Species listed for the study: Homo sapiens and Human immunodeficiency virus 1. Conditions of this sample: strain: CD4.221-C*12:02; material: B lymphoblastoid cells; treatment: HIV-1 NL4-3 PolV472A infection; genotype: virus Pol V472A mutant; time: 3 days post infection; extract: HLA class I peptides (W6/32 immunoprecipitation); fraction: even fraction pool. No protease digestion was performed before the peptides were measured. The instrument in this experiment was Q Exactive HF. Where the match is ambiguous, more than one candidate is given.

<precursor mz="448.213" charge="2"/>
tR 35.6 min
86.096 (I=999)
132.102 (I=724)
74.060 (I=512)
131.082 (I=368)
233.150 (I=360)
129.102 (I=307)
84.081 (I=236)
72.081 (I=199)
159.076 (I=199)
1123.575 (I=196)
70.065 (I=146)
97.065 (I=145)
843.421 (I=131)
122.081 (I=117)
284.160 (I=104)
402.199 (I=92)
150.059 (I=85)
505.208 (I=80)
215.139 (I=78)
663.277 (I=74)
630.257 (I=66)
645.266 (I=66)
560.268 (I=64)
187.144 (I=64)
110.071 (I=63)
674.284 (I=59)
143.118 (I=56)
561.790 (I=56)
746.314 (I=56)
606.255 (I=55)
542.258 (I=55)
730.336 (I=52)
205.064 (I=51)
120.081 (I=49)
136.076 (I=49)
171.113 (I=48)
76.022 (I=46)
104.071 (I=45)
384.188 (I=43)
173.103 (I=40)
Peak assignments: 132.102 y1 | 233.150 y2 | 159.076 b2 | 402.199 b4 | 560.268 b6 | 663.277 b7 | 215.139 y2-H2O | 384.188 b4-H2O | 542.258 b6-H2O | 645.266 b7-H2O | 746.314 b8-H2O | 131.082 a2 | 205.064 int. TC | 74.060 imm T | 84.081 imm K-NH3 | 86.096 imm L/I
ID: SAKDGTCTL (almost certain, 99%)
Modified residues: none; Calculated monoisotopic mass: 894.4117 Da; Share of listed intensity explained: 64%; Protein match: RNA polymerase II elongation factor ELL (ELL, P55199); Organism: Homo sapiens; Neutral mass: 894.411 Da